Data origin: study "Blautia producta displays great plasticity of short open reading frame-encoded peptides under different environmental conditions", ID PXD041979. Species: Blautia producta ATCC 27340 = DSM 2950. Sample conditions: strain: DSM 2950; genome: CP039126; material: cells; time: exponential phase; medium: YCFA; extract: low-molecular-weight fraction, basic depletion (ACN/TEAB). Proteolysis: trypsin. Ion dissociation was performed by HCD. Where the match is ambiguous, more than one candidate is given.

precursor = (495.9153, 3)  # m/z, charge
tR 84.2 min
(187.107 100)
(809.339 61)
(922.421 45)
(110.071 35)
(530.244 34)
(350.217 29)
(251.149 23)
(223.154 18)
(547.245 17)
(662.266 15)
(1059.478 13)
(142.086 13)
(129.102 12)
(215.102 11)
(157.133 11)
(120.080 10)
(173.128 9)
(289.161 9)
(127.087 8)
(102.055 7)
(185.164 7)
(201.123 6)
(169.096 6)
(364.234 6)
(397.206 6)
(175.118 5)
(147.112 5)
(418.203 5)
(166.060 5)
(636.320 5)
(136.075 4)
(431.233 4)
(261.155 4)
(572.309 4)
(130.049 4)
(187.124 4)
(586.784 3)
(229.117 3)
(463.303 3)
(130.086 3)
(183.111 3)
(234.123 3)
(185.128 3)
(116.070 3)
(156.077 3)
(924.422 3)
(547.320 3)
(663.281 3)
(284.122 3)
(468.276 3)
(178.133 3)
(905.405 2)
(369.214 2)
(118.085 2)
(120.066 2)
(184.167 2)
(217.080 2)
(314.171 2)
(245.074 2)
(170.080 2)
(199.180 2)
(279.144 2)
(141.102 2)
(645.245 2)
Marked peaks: Imm-E 102.055; Imm-H 110.071; Imm-F 120.080; y1 175.118; a2 187.107; b2 215.102; int DE-CO 217.080; int IH-CO 223.154; int DE 245.074; int IH 251.149; y2 289.161; b3 314.171; int VIH 350.217; int IHI 364.234; y3 418.203; int VIHI 463.303; y8++ 530.244; y4 547.245; y9++ 586.784; y10++ 636.320; y5-NH3 645.245; y5 662.266; y6 809.339; y7-NH3 905.405; y7 922.421; y8 1059.478
Best match: DVVIHIFDEENR
Probability correct: 99%
PTMs: none; Molecular formula: C65H100N18O22; Calculated mass: 1484.7260 Da; Matched intensity: 74%; Bond coverage: 10 of 11; Protein's organism: Blautia producta; Order taken from the database: D1-V2